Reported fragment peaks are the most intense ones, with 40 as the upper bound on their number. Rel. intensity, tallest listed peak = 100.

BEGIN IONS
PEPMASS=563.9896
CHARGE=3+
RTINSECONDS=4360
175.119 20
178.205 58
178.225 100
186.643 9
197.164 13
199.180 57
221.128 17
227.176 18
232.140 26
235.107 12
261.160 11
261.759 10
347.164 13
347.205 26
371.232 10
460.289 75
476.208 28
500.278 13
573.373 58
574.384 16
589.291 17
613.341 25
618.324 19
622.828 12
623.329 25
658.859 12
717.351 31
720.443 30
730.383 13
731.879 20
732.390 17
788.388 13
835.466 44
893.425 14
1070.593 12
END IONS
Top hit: KIEEIK[+114.0429]DFLLTAR - 0.95
Modified residues: a diglycine remnant of ubiquitin on K6
Chemical formula: C76H128N20O23
Theoretical neutral mass: 1688.9461 Da
Precursor mass error: +0.5 ppm
Share of listed intensity explained: 33%
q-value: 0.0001
Source protein: Large ribosomal subunit protein eL38 (RPL38, P63173)
Taxon: Homo sapiens
Measured neutral mass: 1688.947 Da
Residues the ladder does not order: K1-E3, I5-K6, T11-A12
Explained peaks:
y1	175.119
y3	347.205
b3	371.232
y4	460.289
b4	500.278
y5	573.373
internal IK[+114.0429]DF	618.324
y6	720.443
y7	835.466

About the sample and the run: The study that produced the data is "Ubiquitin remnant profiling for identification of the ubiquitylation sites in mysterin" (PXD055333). The sample under study is from Homo sapiens. Sample details: strain: HEK293T; material: cells; genotype: mysterin RING finger and ATPase mutant (H4014N/K2426A/K2775A) overexpression; extract: K-ε-GG ubiquitin remnant peptide enrichment. The protease here was trypsin. The peptide ions were fragmented by HCD; the mass spectrometer was Orbitrap Fusion Lumos.